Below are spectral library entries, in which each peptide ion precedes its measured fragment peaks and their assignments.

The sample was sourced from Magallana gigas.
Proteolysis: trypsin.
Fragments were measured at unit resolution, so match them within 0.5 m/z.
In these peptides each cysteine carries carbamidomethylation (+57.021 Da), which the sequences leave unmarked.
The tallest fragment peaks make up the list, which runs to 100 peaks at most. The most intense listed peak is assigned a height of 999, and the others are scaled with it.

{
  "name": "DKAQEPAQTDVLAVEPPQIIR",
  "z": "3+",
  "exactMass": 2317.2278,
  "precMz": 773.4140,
  "ms2": [[272.2, 57], [362.4, 113], [572.3, 63, "b(5)"], [595.4, 102], [600.3, 111], [609.4, 90], [612.1, 50], [667.5, 61], [675.6, 113, "y(12)^2 or b(13)-H2O^2"], [684.6, 387, "b(13)^2"], [685.4, 64], [687.6, 59], [690.5, 73], [691.3, 70], [701.0, 65], [702.1, 65], [705.4, 52], [706.7, 173], [707.5, 70], [711.4, 49], [712.4, 54], [716.7, 72], [720.0, 46], [723.4, 944, "y(6)"], [724.5, 319, "y(6)+i"], [725.5, 205], [728.4, 63], [729.5, 73], [730.4, 49], [731.7, 57], [732.7, 111], [734.0, 622, "b(14)^2"], [735.0, 82], [738.7, 110], [741.3, 64], [742.1, 143], [744.2, 58], [745.2, 46], [746.5, 65], [747.5, 107], [751.1, 63], [752.2, 105], [755.5, 166], [756.4, 211], [757.5, 71], [758.1, 91], [759.1, 68], [761.4, 143], [762.4, 228], [763.8, 90], [764.6, 336], [765.5, 68], [789.7, 112], [798.6, 999, "b(15)^2"], [799.5, 219], [836.4, 79], [837.4, 63], [838.5, 62], [841.5, 49], [842.6, 61], [845.7, 57], [846.6, 67], [852.5, 343, "y(7)"], [853.5, 167, "y(7)+i"], [856.6, 46], [878.6, 54], [880.5, 54], [884.0, 96], [890.5, 62], [895.3, 141], [896.3, 53], [911.5, 189], [913.5, 61], [914.6, 49], [929.2, 61], [933.6, 62], [937.5, 68], [938.6, 64], [939.7, 65], [940.6, 61], [946.5, 86], [947.6, 67], [951.6, 193, "y(8)"], [952.5, 90, "y(8)+i"], [955.6, 58], [964.6, 59], [990.8, 80], [991.4, 68], [993.2, 65], [1016.8, 52], [1021.7, 76], [1022.6, 129, "y(9)"], [1023.6, 334], [1024.5, 142], [1026.7, 47], [1046.6, 53], [1072.7, 101, "b(20)^2"], [1073.6, 47], [1077.3, 56], [1078.3, 55]]
}
Match probability: 0.99

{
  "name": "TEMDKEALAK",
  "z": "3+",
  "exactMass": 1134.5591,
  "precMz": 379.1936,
  "ms2": [[120.1, 19], [129.2, 26], [140.1, 18], [147.3, 19], [175.1, 23], [185.1, 21], [200.2, 18], [201.2, 21], [203.1, 110, "a(2)"], [213.2, 19], [218.2, 20, "y(2)"], [228.2, 17], [231.2, 119, "b(2)"], [233.2, 20], [261.2, 18], [276.3, 20], [300.6, 26], [315.6, 23], [324.1, 29], [329.0, 25], [330.3, 34], [331.3, 34], [333.3, 33], [342.3, 17], [343.4, 19], [346.1, 18], [347.1, 20], [350.0, 26], [351.1, 24], [352.1, 56], [353.0, 49], [356.4, 32], [357.3, 44], [358.1, 48], [359.0, 28], [360.5, 40], [361.4, 59], [362.3, 24], [363.2, 18], [363.9, 30], [365.1, 67], [366.3, 89], [367.4, 195], [368.3, 19], [369.6, 111], [370.5, 118], [371.5, 30], [372.5, 227], [373.3, 128], [387.6, 52], [388.4, 19], [402.4, 44, "y(4)"], [403.4, 25], [404.4, 33], [405.3, 19], [420.5, 18], [429.4, 36], [430.4, 22], [435.5, 26], [437.4, 72], [438.4, 19], [444.2, 45], [444.9, 33], [446.0, 53], [452.4, 25], [453.4, 999, "y(8)^2"], [454.5, 79], [457.9, 103], [459.0, 24], [461.2, 29], [464.4, 22], [467.4, 206], [468.4, 26], [470.3, 20], [474.6, 41], [475.4, 35], [477.3, 36], [480.5, 24], [485.4, 24], [486.3, 22], [487.3, 29], [493.4, 85], [494.4, 33], [495.4, 22], [502.9, 39], [504.0, 19], [508.8, 56], [509.4, 32], [510.5, 29], [511.4, 19], [513.1, 21], [515.4, 22], [516.3, 25], [517.9, 203, "y(9)^2"], [524.9, 65], [529.1, 49], [530.1, 18], [531.2, 51], [532.1, 21], [533.2, 20]]
}
Match probability: 0.99

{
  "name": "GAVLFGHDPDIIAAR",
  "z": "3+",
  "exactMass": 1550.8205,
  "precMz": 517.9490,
  "ms2": [[201.1, 99], [228.2, 129, "b(3)"], [229.2, 79], [235.2, 53], [270.2, 62], [272.3, 76], [302.3, 57], [317.3, 266, "y(3)"], [341.3, 103, "b(4)"], [342.3, 87], [371.4, 52], [378.2, 86, "y(7)^2"], [430.3, 386, "y(4)"], [431.2, 207], [436.5, 87], [442.3, 125, "y(12)^3"], [451.4, 388], [454.6, 66], [460.4, 50], [461.5, 114], [470.3, 105, "b(5)-H2O"], [472.4, 53], [475.5, 336, "y(13)^3"], [481.6, 57], [482.4, 52], [488.4, 137, "b(5)"], [489.4, 121], [490.3, 58], [491.5, 62], [496.5, 64], [497.4, 99], [499.3, 129], [500.4, 196], [501.3, 57], [502.7, 156], [504.3, 65, "y(9)^2"], [505.5, 251, "b(10)^2"], [506.3, 149], [508.6, 368], [509.5, 202], [511.9, 164], [532.7, 268, "y(10)^2"], [533.4, 154], [540.4, 62], [543.4, 86, "y(5)"], [545.6, 62], [546.4, 50], [547.7, 152], [548.4, 77], [549.4, 222], [560.3, 50], [561.9, 575, "b(11)^2"], [563.0, 66], [571.4, 84], [574.3, 88], [578.0, 269], [579.0, 89], [581.2, 88], [587.6, 65], [591.4, 194], [592.4, 62], [595.5, 66], [596.7, 51], [603.5, 48], [604.5, 58], [606.2, 905, "y(11)^2"], [606.9, 378], [608.1, 158], [609.2, 133], [610.0, 62], [614.6, 71], [618.6, 314, "b(12)^2"], [624.5, 197], [628.6, 52], [630.4, 56], [632.9, 190], [634.7, 166], [635.4, 176], [636.8, 144], [639.0, 99], [645.9, 420], [653.6, 114], [654.5, 80], [657.4, 69], [662.6, 999, "y(12)^2"], [663.4, 391], [670.7, 71], [676.6, 130], [680.6, 49], [691.6, 378], [692.4, 82], [709.4, 50], [712.6, 106, "y(13)^2"], [718.6, 66], [720.0, 557], [720.9, 98], [797.4, 61, "b(8)"], [799.4, 58], [1009.4, 100, "b(10)"], [1122.5, 59, "b(11)"]]
}
Match probability: 0.99